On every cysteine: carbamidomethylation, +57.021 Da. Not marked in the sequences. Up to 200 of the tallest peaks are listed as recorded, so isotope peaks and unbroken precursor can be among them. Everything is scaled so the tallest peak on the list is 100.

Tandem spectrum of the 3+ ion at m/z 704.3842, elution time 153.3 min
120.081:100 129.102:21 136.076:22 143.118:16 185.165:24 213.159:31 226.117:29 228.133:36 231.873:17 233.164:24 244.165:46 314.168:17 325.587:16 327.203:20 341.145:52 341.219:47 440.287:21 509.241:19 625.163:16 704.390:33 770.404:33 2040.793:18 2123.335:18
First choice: IVQVIGAVVDAEFPQDSVPK (prob. 0.90)
PTMs: none
Formula: C96H155N23O30
Mass error: -0.1 ppm
Intensity explained: 70%
Bonds covered: 5 of 19
Residues whose order the peaks leave open: I1-V2, I5-F13, P14-V18, P19-K20
Explained peaks: y2 +PK 244.165 | y7 770.404 | b2 +IV 213.159 | b3 +Q 341.219 | b4 +V 440.287 | y1-H2O 129.102 | a2 185.165 | int PQ 226.117 | int VQ 228.133 | int VVD 314.168 | int VQV 327.203 | int PQD 341.145 | imm F 120.081

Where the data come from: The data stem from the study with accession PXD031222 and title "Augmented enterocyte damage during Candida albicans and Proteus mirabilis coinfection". Organisms in this study: Candida albicans and Proteus mirabilis HI4320. Conditions of this sample: strain: HI4320; medium: KBM cell culture medium; treatment: none (unconditioned medium); time: 5 h. The enzyme used for digestion was trypsin. MS used: Q Exactive HF.